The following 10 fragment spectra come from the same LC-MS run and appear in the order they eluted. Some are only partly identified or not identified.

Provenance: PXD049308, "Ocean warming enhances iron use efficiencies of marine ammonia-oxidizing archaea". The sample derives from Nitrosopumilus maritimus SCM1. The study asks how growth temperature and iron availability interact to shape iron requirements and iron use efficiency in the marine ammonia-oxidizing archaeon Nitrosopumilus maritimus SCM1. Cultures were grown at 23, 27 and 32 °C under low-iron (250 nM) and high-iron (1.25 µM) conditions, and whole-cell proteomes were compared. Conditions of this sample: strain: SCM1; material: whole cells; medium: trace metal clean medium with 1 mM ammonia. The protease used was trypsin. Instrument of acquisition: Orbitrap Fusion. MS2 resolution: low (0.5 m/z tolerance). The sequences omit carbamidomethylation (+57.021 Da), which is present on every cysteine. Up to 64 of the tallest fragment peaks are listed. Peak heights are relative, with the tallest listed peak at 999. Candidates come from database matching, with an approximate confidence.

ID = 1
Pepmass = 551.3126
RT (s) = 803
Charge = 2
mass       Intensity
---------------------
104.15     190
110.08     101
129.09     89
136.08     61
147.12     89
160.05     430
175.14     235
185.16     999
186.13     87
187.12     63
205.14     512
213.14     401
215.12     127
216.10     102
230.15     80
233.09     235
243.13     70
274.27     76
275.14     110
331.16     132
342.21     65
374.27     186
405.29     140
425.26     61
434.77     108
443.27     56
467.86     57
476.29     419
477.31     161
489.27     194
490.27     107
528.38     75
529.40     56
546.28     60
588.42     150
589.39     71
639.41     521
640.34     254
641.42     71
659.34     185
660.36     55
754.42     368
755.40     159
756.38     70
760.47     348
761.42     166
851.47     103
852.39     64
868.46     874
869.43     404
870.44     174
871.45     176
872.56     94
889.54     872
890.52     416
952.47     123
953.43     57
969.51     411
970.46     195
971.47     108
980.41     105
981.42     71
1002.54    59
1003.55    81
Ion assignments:
129.09  y1-H2O
147.12  y1
185.16  a2
213.14  b2
275.14  y3
342.21  b3
374.27  y4
425.26  b4-H2O
443.27  b4
489.27  y5
588.42  y6
589.39  y6 M+1
659.34  y7
660.36  y7 M+1
760.47  y8
761.42  y8 M+1
871.45  y9-H2O
872.56  y9-H2O M+1
889.54  y9
890.52  y9 M+1
1002.54  y10
Putative peptide: VIETAVDVGAK, 99%
Modified residues: none
Calculated mass: 1100.6077 Da
Precursor mass error: +2.6 ppm
Share of listed intensity explained: 38%
Backbone bonds with an ion: 9 of 10
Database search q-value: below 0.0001
Protein match: Regulatory protein ArsR (Nmar_1628, A9A646)
Location: 573-583
Observed mass: 1100.611 Da

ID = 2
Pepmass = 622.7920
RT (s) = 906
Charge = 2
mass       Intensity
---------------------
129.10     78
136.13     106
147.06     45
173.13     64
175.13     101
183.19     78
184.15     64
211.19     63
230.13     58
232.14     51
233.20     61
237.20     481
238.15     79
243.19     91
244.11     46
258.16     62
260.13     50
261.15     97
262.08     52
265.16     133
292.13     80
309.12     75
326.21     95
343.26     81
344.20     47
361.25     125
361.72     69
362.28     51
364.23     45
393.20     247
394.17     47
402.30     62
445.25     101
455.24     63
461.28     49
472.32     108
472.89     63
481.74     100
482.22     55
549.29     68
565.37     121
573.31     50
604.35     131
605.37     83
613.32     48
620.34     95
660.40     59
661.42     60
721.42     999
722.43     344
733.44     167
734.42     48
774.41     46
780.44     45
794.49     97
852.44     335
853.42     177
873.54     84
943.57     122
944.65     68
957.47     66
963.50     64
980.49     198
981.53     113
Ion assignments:
136.13  imm. Y
175.13  y1
237.20  a2
265.16  b2
343.26  y3-NH3
361.25  y6 2+
393.20  b3
394.17  b3 M+1
461.28  y4
481.74  y8-H2O 2+
604.35  b5-NH3
721.42  y6
722.43  y6 M+1
852.44  y7
853.42  y7 M+1
963.50  y8-NH3
980.49  y8
981.53  y8 M+1
Putative peptide: TYQMPYTNAR, 99%
Modified residues: none
Calculated mass: 1243.5656 Da
Precursor mass error: +3.1 ppm
Share of listed intensity explained: 54%
Backbone bonds with an ion: 5 of 9
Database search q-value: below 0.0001
Protein match: Delta-aminolevulinic acid dehydratase (Nmar_0509, A9A1Z2)
Location: 220-229
Observed mass: 1243.569 Da

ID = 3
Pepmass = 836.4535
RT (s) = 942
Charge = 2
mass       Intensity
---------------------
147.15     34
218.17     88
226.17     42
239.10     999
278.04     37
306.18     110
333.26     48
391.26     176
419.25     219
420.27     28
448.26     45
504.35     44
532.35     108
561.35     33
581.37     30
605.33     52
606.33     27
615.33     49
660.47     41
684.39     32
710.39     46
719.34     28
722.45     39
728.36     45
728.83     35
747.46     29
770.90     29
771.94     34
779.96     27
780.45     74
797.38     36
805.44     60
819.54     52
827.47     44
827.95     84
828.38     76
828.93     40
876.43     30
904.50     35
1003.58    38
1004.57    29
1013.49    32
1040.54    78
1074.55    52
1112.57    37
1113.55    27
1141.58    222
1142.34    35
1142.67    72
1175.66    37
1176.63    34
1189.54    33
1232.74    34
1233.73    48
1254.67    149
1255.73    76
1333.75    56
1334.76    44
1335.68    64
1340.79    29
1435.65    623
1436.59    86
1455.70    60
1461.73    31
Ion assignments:
147.15  y1
581.37  b6-NH3
605.33  y6
606.33  y6 M+1
779.96  y16 2+
805.44  y8
827.47  parent-H2O 2+
904.50  y9
1003.58  y10
1004.57  y10 M+1
1074.55  y11
1175.66  y12
1232.74  y13
1254.67  a14
1333.75  y14
1334.76  y14 M+1
1461.73  y15
Putative peptide: LPQTGTAVVTVGGTENK, 90%
Modified residues: none
Calculated mass: 1670.8839 Da
Precursor mass error: +5.1 ppm
Share of listed intensity explained: 15%
Backbone bonds with an ion: 11 of 16
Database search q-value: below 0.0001
Protein match: Carbamoyl phosphate synthase arginine-specific large chain (Nmar_1085, A9A4K3)
Location: 936-952
Observed mass: 1670.892 Da

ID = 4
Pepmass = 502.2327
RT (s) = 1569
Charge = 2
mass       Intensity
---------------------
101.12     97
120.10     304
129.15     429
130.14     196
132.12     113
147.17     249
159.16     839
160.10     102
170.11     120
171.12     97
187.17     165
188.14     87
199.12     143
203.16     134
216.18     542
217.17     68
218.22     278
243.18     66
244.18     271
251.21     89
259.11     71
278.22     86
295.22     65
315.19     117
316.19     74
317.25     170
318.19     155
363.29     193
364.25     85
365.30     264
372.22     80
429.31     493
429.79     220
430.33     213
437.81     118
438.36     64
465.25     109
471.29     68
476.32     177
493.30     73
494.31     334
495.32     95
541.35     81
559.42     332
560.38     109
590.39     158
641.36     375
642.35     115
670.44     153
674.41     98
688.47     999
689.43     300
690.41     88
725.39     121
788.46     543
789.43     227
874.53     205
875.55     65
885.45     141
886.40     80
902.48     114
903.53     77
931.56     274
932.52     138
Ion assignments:
120.10  imm. F
129.15  y1-H2O
147.17  y1
199.12  b2-NH3
216.18  b2
278.22  y2
363.29  b3
365.30  y3
476.32  y4-H2O
494.31  y4
495.32  y4 M+1
641.36  y5
642.35  y5 M+1
788.46  y6
789.43  y6 M+1
885.45  y7-NH3
886.40  y7-NH3 M+1
902.48  y7
903.53  y7 M+1
Putative peptide: TNFFESMK, 99%
Modified residues: none
Calculated mass: 1002.4481 Da
Precursor mass error: +2.8 ppm
Share of listed intensity explained: 36%
Backbone bonds with an ion: 7 of 7
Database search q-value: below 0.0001
Protein match: Short-chain dehydrogenase/reductase SDR (Nmar_1321, A9A2H8)
Location: 186-193
Observed mass: 1002.451 Da

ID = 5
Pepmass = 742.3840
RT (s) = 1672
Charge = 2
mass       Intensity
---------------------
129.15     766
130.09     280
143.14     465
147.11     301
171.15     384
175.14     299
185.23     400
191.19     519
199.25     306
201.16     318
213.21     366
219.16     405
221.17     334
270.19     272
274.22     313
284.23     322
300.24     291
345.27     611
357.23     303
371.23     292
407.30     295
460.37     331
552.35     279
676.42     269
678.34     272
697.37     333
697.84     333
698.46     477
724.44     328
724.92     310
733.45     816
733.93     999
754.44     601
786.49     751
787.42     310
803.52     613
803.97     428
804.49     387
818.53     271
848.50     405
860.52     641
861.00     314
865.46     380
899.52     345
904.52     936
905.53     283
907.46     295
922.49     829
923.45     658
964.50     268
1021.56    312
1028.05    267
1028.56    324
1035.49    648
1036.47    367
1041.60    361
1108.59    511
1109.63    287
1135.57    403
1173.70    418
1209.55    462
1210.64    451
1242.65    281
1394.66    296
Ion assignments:
175.14  y1
345.27  y3
460.37  y4
552.35  a5
678.34  y12 2+
733.45  parent-H2O 2+
803.52  y7
904.52  y8
905.53  y8 M+1
907.46  b8-H2O
1041.60  y9
Putative peptide: ELAEHTMLVDLGR, 99%
Modified residues: none
Calculated mass: 1482.7501 Da
Precursor mass error: +2.3 ppm
Share of listed intensity explained: 19%
Backbone bonds with an ion: 7 of 12
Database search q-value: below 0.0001
Protein match: anthranilate synthase (Nmar_0911, A9A296)
Location: 292-304
Observed mass: 1482.753 Da

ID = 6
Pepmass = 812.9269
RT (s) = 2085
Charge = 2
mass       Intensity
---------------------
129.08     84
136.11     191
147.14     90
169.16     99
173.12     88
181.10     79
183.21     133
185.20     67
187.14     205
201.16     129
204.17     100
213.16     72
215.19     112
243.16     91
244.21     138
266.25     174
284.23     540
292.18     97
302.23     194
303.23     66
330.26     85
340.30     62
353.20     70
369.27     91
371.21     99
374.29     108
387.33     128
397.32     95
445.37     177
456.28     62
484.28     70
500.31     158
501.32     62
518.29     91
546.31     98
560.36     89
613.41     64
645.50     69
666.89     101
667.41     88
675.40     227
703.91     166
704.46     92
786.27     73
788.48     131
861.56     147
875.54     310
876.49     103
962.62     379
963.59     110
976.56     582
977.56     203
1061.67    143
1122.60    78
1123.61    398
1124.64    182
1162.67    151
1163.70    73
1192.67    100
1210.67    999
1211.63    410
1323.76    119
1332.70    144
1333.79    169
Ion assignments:
129.08  y1-H2O
147.14  y1
173.12  a2
183.21  b2-H2O
201.16  b2
284.23  b3-H2O
302.23  b3
374.29  y3
387.33  a4
397.32  b4-H2O
445.37  y4
484.28  b5-H2O
560.36  y5
675.40  y6
788.48  y7
875.54  y8
876.49  y8 M+1
976.56  y9
977.56  y9 M+1
1123.61  y10
1124.64  y10 M+1
1162.67  b11-H2O
1163.70  b11-H2O M+1
1192.67  y11-H2O
1210.67  y11
1211.63  y11 M+1
1323.76  y12
Putative peptide: ISTISFTSIDDANIK, 99%
Modified residues: none
Calculated mass: 1623.8356 Da
Precursor mass error: +2.3 ppm
Share of listed intensity explained: 59%
Backbone bonds with an ion: 12 of 14
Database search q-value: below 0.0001
Protein match: Ribosomal protein L7Ae/L30e/S12e/Gadd45 (Nmar_0352, A9A464)
Location: 80-94
Observed mass: 1623.839 Da

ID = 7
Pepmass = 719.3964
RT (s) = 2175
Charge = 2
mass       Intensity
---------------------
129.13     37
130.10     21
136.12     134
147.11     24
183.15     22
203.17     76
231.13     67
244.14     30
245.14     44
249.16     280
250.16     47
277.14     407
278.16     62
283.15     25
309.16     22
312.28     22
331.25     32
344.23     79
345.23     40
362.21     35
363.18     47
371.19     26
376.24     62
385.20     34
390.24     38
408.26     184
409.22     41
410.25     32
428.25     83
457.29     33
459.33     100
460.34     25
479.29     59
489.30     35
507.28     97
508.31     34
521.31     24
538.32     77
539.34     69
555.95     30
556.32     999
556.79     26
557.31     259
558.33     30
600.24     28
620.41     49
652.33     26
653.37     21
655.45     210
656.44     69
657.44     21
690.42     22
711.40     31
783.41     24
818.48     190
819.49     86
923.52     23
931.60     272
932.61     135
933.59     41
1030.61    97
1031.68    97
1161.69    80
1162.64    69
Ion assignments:
129.13  y1-H2O
147.11  y1
231.13  y2-NH3
249.16  a2
277.14  b2
344.23  y3-H2O
362.21  y3
390.24  b3-H2O
408.26  b3
409.22  b3 M+1
459.33  y4
460.34  y4 M+1
479.29  a4
489.30  b4-H2O
507.28  b4
508.31  b4 M+1
538.32  y5-H2O
556.32  y5
620.41  b5
655.45  y6
656.44  y6 M+1
783.41  b6
818.48  y7
819.49  y7 M+1
931.60  y8
932.61  y8 M+1
1030.61  y9
1161.69  y10
Putative peptide: YLMVLYVPPNTK, 99%
Modified residues: none
Calculated mass: 1436.7738 Da
Precursor mass error: +3.1 ppm
Share of listed intensity explained: 69%
Backbone bonds with an ion: 9 of 11
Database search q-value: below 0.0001
Protein match: Uncharacterized protein (Nmar_0999, A9A3G3)
Location: 216-227
Observed mass: 1436.778 Da

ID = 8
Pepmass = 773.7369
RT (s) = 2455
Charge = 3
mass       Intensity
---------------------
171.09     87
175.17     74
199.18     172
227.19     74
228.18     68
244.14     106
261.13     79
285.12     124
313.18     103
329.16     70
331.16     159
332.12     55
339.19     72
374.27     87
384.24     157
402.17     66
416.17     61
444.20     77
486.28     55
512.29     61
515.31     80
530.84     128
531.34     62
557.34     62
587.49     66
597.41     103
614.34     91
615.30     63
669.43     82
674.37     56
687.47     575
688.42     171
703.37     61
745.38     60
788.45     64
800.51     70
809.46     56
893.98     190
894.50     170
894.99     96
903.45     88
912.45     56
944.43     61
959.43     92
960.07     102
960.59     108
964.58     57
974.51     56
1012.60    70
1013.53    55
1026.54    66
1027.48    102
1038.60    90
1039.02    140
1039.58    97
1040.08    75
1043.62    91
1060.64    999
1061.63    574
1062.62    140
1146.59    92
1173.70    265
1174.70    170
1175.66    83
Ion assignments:
244.14  b3
313.18  b4-H2O
331.16  b4
374.27  a5
384.24  b5-H2O
402.17  b5
444.20  y4-H2O
515.31  b6-H2O
530.84  y9 2+
587.49  y10 2+
669.43  y6-H2O
687.47  y6
688.42  y6 M+1
703.37  b8
800.51  y7
893.98  y16 2+
959.43  y17 2+
1039.02  y19 2+
1043.62  y9-NH3
1060.64  y9
1061.63  y9 M+1
1146.59  b12
1173.70  y10
1174.70  y10 M+1
Putative peptide: SGVSAMGITDNILPYIPKEEGK, 90%
Modified residues: none
Calculated mass: 2318.1828 Da
Precursor mass error: +2.6 ppm
Share of listed intensity explained: 59%
Backbone bonds with an ion: 9 of 21
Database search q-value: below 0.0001
Protein match: aspartate-semialdehyde dehydrogenase (Nmar_1586, A9A604)
Location: 191-212
Observed mass: 2318.189 Da

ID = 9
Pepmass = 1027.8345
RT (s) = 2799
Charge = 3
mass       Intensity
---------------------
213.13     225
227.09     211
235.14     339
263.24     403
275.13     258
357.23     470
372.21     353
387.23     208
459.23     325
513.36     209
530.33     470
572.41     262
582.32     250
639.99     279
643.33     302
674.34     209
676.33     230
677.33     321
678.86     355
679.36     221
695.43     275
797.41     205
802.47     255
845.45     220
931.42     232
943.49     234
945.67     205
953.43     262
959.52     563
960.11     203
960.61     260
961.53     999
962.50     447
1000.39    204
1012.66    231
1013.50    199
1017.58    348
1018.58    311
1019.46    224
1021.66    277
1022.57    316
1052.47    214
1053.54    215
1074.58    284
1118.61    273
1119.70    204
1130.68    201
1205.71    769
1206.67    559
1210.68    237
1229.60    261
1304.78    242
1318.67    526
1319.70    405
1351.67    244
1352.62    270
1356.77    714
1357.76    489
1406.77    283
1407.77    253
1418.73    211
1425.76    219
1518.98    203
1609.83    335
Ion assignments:
275.13  y3
677.33  b6
678.86  y13 2+
802.47  y8
953.43  b8
1017.58  y10
1052.47  b9
1130.68  y11
1356.77  y13
1357.76  y13 M+1
Putative peptide: FGPDEMLYVTTGDAVEPELSQNLNSVAGK, 90%
Modified residues: none
Calculated mass: 3080.4648 Da
Precursor mass error: +5.5 ppm
Share of listed intensity explained: 17%
Backbone bonds with an ion: 8 of 28
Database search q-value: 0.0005
Protein match: Glucose sorbosone dehydrogenase (Nmar_0371, A9A568)
Location: 157-185
Observed mass: 3080.482 Da

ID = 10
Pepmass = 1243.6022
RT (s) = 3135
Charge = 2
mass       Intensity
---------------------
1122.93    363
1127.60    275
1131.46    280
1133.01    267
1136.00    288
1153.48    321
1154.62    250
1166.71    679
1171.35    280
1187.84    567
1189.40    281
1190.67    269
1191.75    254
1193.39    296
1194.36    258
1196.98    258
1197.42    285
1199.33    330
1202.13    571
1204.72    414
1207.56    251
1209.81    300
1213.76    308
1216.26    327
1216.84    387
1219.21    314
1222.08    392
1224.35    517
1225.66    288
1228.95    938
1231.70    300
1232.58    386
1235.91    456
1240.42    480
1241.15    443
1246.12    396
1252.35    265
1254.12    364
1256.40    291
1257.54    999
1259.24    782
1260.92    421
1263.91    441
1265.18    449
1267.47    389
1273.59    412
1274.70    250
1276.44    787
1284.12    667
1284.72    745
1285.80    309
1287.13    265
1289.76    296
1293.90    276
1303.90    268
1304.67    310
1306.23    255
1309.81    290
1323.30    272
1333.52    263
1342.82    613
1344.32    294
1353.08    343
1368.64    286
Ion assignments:
1284.72  y10
1285.80  y10 M+1
Putative peptide: EFLQSPEELEQYIQFANCIK, 60%; alternatively other, 40%
Observed mass: 2485.190 Da